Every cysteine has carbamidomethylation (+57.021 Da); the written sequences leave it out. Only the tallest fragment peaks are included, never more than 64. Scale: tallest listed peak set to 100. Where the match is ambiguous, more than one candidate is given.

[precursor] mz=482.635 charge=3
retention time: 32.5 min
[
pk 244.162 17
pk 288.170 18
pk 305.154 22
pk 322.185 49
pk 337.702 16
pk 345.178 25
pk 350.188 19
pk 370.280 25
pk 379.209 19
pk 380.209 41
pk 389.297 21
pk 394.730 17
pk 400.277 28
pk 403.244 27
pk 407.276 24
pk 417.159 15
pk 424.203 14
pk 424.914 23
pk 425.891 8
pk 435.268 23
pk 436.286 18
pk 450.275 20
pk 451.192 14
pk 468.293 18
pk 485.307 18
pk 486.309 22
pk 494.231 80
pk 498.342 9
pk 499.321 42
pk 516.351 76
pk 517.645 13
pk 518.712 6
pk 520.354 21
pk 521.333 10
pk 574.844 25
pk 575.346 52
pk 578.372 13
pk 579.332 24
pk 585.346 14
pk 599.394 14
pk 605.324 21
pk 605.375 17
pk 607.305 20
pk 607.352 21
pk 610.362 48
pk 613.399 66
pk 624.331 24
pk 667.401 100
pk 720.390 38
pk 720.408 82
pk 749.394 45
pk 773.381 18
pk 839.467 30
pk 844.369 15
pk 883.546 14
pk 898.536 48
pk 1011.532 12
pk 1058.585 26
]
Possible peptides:
* LLAHIGDIPQLKK | very strong, 99%
Modifications: none | Molecular formula: C67H116N18O17 | Calculated monoisotopic mass: 1444.8766 Da | Protein match: DNA polymerase I (polA, A0A0H3CCK5) | Position in protein: 744-756 | Species: Caulobacter vibrioides | Measured neutral mass: 1444.883 Da | Residues the ladder does not order: L11-K13
Peak assignments: {"y4": 516.35, "y5": 613.40, "y8": 898.54, "y10++": 574.84, "y11++": 610.36, "b4": 435.27, "b6": 605.38, "b7": 720.41, "b10": 1058.59, "y3-H2O": 370.28, "y4-H2O": 498.34, "y4-NH3": 499.32, "a4": 407.28, "int(LAH)": 322.19, "int(AHIG)": 379.21}

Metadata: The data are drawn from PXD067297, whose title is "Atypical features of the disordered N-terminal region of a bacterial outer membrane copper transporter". Species: Caulobacter vibrioides NA1000. Sample conditions: strain: NA1000; medium: PYE. Proteins were subjected to digestion with trypsin. Mass spectrometer: timsTOF Pro.